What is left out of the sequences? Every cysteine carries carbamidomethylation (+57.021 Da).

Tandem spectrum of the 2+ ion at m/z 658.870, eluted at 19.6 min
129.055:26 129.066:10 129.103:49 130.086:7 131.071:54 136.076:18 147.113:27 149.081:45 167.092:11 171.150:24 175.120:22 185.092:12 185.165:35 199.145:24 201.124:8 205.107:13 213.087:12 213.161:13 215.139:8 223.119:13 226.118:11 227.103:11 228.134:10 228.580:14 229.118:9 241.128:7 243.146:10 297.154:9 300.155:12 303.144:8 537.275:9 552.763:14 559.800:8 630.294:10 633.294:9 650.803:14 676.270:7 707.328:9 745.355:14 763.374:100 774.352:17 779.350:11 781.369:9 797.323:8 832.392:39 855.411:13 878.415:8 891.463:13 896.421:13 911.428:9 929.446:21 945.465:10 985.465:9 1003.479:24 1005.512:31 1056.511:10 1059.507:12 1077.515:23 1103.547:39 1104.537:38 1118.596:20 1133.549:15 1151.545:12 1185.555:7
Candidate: VVINKPESAGFR
ID confidence: 99%
Modifications: none
Monoisotopic mass: 1315.7248 Da
Share of listed intensity explained: 23%
Bond coverage: 6 of 11
Taxon: Homo sapiens
Measured neutral mass: 1315.725 Da
Order not shown by the fragments: P6-E7, S8-F11
Peaks accounted for:
- a2, 171.150
- y1, 175.120
- b2, 199.145
- y5, 537.275
- y10(2+), 559.800
- y7-H2O, 745.355
- y7, 763.374
- y8, 891.463
- y9, 1005.512
- y10, 1118.596

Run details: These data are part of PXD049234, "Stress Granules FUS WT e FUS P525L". The material is from Homo sapiens. Conditions of this sample: material: stress granule immunoprecipitate; genotype: FUS wild type; treatment: anti-GFP pull-down (GFP-G3BP1); stress: sodium arsenite 0.5 mM. The peptides result from digestion with trypsin. Instrument: Orbitrap Exploris 480 (fragmentation by HCD).